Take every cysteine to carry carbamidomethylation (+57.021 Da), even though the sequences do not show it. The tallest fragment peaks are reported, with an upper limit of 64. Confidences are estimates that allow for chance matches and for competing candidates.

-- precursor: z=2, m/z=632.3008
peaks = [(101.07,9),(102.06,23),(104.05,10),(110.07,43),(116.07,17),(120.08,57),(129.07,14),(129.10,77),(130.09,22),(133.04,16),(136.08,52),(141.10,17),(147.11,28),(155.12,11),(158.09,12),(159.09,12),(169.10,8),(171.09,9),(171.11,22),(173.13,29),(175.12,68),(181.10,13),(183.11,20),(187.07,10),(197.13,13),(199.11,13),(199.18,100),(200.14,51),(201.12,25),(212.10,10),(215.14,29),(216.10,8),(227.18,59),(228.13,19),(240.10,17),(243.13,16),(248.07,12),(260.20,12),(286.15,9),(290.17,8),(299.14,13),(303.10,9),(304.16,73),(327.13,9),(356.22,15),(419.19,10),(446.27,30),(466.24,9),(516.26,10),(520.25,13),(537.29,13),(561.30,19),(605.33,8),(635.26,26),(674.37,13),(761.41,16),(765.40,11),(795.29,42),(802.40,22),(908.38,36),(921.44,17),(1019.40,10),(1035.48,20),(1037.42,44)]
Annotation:
- 175.12: y1 +R
- 304.16: y2 +E
- 419.19: y3 +D
- 635.26: y5 +SE
- 795.29: y6 +C
- 908.38: y7 +L
- 1037.42: y8 +E
- 227.18: b2 +LL
- 356.22: b3 +E
- 158.09: y1-NH3
- 286.15: y2-H2O
- 1019.40: y8-H2O
- 199.18: a2
- 102.06: E immonium
- 133.04: C(cam) immonium
Candidate sequences:
1. LLELCSEDER [confident, 99%]
Mods: only the fixed ones | Elemental formula: C51H86N14O21S | Monoisotopic mass: 1262.5813 Da | Mass error: +4.6 ppm | Share of listed intensity explained: 36% | Backbone bonds with an ion: 7 of 9 | From protein: PUM-HD domain-containing protein (NCU16560, V5IR29) | Species: Neurospora crassa | Neutral mass: 1262.587 Da | Order not shown by the fragments: S6-E7

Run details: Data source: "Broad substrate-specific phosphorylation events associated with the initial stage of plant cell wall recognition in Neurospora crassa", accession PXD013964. The sample was taken from Neurospora crassa. Sample details: strain: FGSC 2489; genotype: wild type; medium: Vogel's salts, pre-grown on 2% sucrose; treatment: glucomannodextrins; dose: 2 mM; time: 2 minute. Cleavage enzyme: trypsin. Acquisition instrument: Q Exactive.